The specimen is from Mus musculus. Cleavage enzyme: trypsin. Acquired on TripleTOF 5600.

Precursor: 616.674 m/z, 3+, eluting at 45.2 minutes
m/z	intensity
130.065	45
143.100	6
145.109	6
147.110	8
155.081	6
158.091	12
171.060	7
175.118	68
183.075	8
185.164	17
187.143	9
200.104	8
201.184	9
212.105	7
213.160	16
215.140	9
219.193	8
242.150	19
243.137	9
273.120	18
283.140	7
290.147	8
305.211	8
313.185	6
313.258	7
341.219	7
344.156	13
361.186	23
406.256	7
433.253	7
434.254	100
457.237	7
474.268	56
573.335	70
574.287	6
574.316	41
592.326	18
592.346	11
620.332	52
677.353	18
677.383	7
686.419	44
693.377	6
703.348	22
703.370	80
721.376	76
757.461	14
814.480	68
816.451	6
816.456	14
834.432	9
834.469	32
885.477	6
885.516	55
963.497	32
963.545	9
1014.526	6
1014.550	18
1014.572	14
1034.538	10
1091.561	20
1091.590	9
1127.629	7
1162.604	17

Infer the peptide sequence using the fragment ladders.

At charge 3+, a precursor m/z of 616.674 gives a neutral mass of 1847.000 Da.

Starting from water plus a proton (19.018), the y series reads from the C-terminus:
y1 175.118: +156.100 = R
y2 290.147: +115.029 = D
y3 361.186: +71.039 = A
y4 474.268: +113.082 = L/I
y5 573.335: +99.067 = V
y6 686.419: +113.084 = L/I
y7 757.461: +71.042 = A
y8 814.480: +57.019 = G
y9 885.516: +71.036 = A
y10 1014.550: +129.034 = E
y11 1127.629: +113.079 = L/I
Final y -> MH+: 720.38 = unidentified residues

Reading the b ions from the N-terminus, with a proton (1.007) as the start:
b1 434.254: +433.247 = E with the terminal +304.21
b2 620.332: +186.078 = W
b3 721.376: +101.044 = T
b4 834.469: +113.093 = L/I
b5 963.497: +129.028 = E
b6 1034.538: +71.041 = A
b7 1091.561: +57.023 = G
b8 1162.604: +71.043 = A

The matched sequence, [+304.2054]-EWTLEAGALVLADR, has a theoretical mass of 1847.010 Da. These steps cannot tell L from I.

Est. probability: 99%
Fragment matches: 175.118 = y1; 290.147 = y2; 361.186 = y3; 474.268 = y4; 573.335 = y5; 686.419 = y6; 757.461 = y7; 814.480 = y8; 885.516 = y9; 1014.550 = y10; 1127.629 = y11; 434.254 = b1; 620.332 = b2; 721.376 = b3; 834.469 = b4; 963.497 = b5; 1034.538 = b6; 1091.561 = b7; 1162.604 = b8; 158.091 = y1-NH3; 273.120 = y2-NH3; 344.156 = y3-NH3; 457.237 = y4-NH3; 703.370 = b3-H2O; 816.456 = b4-H2O; 406.256 = a1; 592.346 = a2; 693.377 = a3; 185.164 = int(LV-CO); 187.143 = int(TL-CO); 200.104 = int(AGA); 213.160 = int(LV); 215.140 = int(TL); 242.150 = int(GAL); 313.185 = int(AGAL); 341.219 = int(GALV); 305.211 = whole tag